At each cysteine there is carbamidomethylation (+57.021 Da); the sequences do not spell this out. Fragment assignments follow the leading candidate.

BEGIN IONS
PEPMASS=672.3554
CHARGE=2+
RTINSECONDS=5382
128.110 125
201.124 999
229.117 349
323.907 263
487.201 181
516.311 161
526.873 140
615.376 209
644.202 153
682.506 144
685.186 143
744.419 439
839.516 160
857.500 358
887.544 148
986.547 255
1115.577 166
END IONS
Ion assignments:
201.124	a2
229.117	b2
487.201	b4
516.311	y4
615.376	y5
744.419	y6
857.500	y7
986.547	y8
1115.577	y9
Best candidate: DLEELEVILRD
How sure: 99%
Mods: none
Formula: C58H98N14O22
Mass error: -1.3 ppm
Intensity explained: 71%
Backbone bonds with an ion: 6 of 10
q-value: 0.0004
Taxon: Homo sapiens
Neutral mass: 1342.696 Da
Residues the ladder does not order: D1-L2, I8-D11

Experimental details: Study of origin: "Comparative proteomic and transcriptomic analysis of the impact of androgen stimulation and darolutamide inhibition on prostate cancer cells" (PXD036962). Material from Homo sapiens was analysed. The sample: strain: VCaP; material: prostate cancer cell line. Proteolytic enzyme: trypsin. MS instrument: Q Exactive Plus | fragmentation: HCD.